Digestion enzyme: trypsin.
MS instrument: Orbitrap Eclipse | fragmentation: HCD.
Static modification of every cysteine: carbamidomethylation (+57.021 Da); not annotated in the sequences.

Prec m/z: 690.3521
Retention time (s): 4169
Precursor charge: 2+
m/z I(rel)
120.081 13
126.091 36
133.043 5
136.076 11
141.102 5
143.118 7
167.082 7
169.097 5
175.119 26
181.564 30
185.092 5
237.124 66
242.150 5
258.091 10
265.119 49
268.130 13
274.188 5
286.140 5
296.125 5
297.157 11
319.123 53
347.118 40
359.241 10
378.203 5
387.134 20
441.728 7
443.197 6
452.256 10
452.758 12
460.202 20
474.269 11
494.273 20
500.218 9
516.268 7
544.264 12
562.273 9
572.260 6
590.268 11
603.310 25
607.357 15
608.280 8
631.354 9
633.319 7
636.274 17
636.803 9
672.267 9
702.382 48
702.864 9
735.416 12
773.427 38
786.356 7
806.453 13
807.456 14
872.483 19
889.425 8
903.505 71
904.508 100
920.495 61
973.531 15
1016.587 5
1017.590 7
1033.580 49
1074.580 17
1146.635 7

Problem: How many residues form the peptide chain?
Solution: The peptide has 11 residues.

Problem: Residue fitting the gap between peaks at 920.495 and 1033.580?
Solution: The peaks are 113.085 apart, matching leucine or isoleucine (L/I) with residue mass 113.084.

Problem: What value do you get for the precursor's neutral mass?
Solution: It is 1378.690 Da, since (m/z − 1.00728) × 2 gives that value.

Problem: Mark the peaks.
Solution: 175.12: y1; 631.35: y5; 773.43: y7; 920.50: y8; 1033.58: y9; 347.12: b2; 460.20: b3; 133.04: a1; 319.12: a2; 120.08: imm. F

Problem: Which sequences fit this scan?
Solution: CWLFAATNQLR
Match confidence: 99%

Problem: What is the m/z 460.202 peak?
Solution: That's b3 at m/z 460.202, in other words the first 3 residues (CWL), charge 1+.

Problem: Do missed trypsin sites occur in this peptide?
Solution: There are none.